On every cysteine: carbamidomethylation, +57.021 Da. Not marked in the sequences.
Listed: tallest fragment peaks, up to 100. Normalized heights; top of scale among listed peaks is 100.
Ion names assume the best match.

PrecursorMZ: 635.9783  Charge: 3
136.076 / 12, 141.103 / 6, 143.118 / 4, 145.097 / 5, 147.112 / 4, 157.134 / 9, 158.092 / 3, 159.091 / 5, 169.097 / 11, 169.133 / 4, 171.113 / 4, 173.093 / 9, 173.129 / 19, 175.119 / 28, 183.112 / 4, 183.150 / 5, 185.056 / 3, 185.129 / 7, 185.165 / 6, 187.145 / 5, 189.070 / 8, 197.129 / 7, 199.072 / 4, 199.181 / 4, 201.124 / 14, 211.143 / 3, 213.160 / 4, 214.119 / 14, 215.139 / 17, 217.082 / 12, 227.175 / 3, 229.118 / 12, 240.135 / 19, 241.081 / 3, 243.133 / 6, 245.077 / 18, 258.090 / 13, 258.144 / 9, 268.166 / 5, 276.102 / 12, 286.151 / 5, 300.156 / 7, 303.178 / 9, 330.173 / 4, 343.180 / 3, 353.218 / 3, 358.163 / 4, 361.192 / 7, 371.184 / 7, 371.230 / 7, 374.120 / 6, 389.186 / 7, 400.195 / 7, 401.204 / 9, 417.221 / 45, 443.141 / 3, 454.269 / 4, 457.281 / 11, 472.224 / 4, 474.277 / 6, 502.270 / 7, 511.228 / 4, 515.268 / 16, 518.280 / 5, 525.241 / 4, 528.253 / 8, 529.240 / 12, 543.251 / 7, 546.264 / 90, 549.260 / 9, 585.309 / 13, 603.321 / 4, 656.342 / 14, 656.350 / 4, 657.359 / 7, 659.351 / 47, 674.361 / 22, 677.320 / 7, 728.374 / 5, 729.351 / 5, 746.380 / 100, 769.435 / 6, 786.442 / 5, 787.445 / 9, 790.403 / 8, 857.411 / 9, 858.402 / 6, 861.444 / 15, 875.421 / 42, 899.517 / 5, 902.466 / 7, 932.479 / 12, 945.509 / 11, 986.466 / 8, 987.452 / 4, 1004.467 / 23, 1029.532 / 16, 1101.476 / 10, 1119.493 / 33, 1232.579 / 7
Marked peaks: internal-TA-28 (145.097), internal-AL-28 (157.134), y1-17 (158.092), internal-TA (173.093), internal-SL-28 (173.129), y1 (175.119), internal-SL-18 (183.112), internal-AL (185.129), internal-LT-28 (187.145), b2 (189.070), internal-LT-18 (197.129), internal-ES-18 (199.072), internal-LL-28 (199.181), internal-SL (201.124), internal-LT (215.139), internal-ES (217.082), internal-LL (227.175), internal-LD (229.118), internal-GSL-18 (240.135), internal-LE (243.133), internal-DE (245.077), b3-18 (258.090), internal-GSL (258.144), b3 (276.102), y2-17 (286.151), internal-ALD (300.156), y2 (303.178), internal-LDE (358.163), a4 (361.192), internal-GSLL (371.230), internal-DEE (374.120), b4 (389.186), y3-17 (400.195), internal-TALD (401.204), y3 (417.221), a5 (474.277), b5 (502.270), y4-18 (528.253), y4-17 (529.240), y4 (546.264), b6-18 (585.309), b6 (603.321), b7-18 (656.342), y5 (659.351), b7 (674.361), y6-18 (728.374), y6-17 (729.351), y6 (746.380), b8-18 (769.435), b8 (787.445), y7-18 (857.411), y7-17 (858.402), y7 (875.421), b9 (902.466), y8 (1004.467), y9-18 (1101.476), y9 (1119.493), y10 (1232.579)
Leading candidate: MGSLLTALDEESLENQR, high, 99%
Modifications: none
Molecular formula: C78H132N22O31S
Monoisotopic mass: 1904.9150 Da
Explained intensity: 75%
Bond coverage: 15 of 16
Source protein: Protease 3 (ptrA1, A0ABY3YYB7)
Position in protein: 122-138
Taxon: Streptomyces rimosus
Neutral mass: 1904.913 Da

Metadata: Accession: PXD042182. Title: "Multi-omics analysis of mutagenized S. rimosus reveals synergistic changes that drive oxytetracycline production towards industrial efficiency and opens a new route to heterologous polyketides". The biological material was derived from Streptomyces rimosus subsp. rimosus. Recorded for this sample: material: cells. The digest was prepared with trypsin. Instrument: Q Exactive HF. Where isotope peaks gave a fragment's charge, it was converted to its singly charged m/z.